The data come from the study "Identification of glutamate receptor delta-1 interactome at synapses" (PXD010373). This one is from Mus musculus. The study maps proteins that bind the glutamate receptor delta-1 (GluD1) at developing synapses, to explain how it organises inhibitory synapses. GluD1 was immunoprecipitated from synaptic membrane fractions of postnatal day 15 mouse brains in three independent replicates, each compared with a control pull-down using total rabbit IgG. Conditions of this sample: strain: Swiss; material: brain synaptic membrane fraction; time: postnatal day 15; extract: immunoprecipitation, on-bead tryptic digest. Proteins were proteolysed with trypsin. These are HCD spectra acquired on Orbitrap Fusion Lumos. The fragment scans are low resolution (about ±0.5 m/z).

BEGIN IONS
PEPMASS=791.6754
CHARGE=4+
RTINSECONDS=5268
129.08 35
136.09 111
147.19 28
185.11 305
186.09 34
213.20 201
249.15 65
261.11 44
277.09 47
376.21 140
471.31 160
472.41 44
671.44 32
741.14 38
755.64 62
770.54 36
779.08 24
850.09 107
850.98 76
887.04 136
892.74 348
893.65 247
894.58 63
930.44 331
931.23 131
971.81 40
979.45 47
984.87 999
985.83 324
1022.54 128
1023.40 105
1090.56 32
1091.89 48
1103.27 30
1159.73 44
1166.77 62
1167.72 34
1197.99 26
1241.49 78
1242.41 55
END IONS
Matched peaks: y25+++ 984.87 | y23+++ 892.74 | y24+++ 930.44 | a2 185.11 | b2 213.20 | y4 471.31 | b3 376.21 | y26+++ 1022.54 | imm Y 136.09 | y22+++ 850.09 | y11 1166.77 | y4 isotope 472.41 | y2 261.11 | y17++ 971.81 | y7 770.54 | y1-H2O 129.08 | y11 isotope 1167.72 | y6 671.44 | b9-NH3 1090.56 | y1 147.19 | b20++ 1197.99
Candidate: VLYLQVLDYDRFSRNDPIGEVSIPLNK (confident)
Calculated mass: 3162.6713 Da
Precursor error: +0.4 ppm
Bonds covered: 12 of 26
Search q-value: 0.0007
Source protein: Synaptotagmin-7 (Syt7, Q9R0N7)
Residues: 218-244
Observed mass: 3162.672 Da
Order not fixed by the main ion series: V6-D10, R11-D16, P17-E20, S22-I23, P24-L25